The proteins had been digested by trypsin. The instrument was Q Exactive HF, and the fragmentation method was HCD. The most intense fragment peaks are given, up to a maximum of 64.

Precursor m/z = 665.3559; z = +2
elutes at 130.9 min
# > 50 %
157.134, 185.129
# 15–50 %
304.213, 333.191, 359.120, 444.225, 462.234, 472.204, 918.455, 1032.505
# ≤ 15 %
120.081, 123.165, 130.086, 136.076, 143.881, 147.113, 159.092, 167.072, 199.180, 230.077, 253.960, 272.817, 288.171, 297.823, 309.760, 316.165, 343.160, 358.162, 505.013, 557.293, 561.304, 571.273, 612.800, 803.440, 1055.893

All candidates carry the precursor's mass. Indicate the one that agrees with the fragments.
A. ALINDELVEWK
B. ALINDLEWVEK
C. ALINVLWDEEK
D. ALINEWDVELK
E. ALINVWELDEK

Answer: A, ALINDELVEWK. Matching b and y ions: 8 for A, 6 for B, 4 for C, 4 for D and 4 for E.

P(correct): 99%
Peak identities: y1 +K (147.113) | y2 +W (333.191) | y3 +E (462.234) | y4 +V (561.304) | y6 +EL (803.440) | y7 +D (918.455) | y8 +N (1032.505) | b2 +AL (185.129) | y1-NH3 (130.086) | y2-NH3 (316.165) | y3-H2O (444.225) | a2 (157.134) | internal ND (230.077) | internal IND (343.160) | internal DEL (358.162) | internal NDE (359.120) | internal INDE (472.204) | Imm-W (159.092)